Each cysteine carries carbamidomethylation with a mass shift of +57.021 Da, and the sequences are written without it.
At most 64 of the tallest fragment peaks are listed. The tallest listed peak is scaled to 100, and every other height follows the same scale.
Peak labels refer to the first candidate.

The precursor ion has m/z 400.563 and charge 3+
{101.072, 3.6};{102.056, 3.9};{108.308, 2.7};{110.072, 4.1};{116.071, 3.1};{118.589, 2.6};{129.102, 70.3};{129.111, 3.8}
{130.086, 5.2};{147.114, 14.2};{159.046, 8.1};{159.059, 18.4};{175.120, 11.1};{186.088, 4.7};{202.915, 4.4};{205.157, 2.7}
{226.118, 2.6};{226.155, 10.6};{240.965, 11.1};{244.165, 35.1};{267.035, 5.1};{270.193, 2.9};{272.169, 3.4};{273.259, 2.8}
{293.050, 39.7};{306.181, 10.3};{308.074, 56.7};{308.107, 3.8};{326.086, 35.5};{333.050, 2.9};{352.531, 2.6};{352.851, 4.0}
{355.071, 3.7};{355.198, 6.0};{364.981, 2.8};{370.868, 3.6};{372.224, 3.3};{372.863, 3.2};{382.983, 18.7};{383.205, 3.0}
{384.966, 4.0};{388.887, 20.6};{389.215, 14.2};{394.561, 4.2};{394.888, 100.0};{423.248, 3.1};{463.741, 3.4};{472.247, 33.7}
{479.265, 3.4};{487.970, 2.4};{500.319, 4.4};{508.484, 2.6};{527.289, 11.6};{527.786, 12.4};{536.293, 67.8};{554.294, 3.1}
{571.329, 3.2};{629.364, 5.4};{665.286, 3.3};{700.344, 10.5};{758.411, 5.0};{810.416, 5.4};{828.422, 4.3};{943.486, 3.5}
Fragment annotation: 147.114 (y1 +K), 244.165 (y2 +P), 372.224 (y3 +Q), 500.319 (y4 +K), 629.364 (y5 +E), 758.411 (y6 +E), 943.486 (y8 +GQ), 472.247 (y8++), 536.293 (y9++ +K), 129.102 (b2++ +KK), 571.329 (b5 +GQE), 527.289 (b9++), 130.086 (y1-NH3), 226.155 (y2-H2O), 355.198 (y3-NH3), 306.181 (y5-H2O++), 463.741 (y8-NH3++), 527.786 (y9-NH3++), 554.294 (b5-NH3), 394.561 (precursor-H2O+++), 394.888 (precursor-NH3+++), 186.088 (internal GQ), 226.118 (internal QP), 101.072 (Imm-Q), 102.056 (Imm-E)
Candidate: KKGQEEKQPK
Estimated confidence: confident
Mods: none
Formula: C51H90N16O17
Theoretical neutral mass: 1198.6670 Da
Share of listed intensity explained: 56%
From protein: PC4 and SFRS1-interacting protein (PSIP1, O75475)
Protein positions: 219-228
Organism: Homo sapiens

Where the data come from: Sample organism: Homo sapiens. The method of fragmentation was HCD.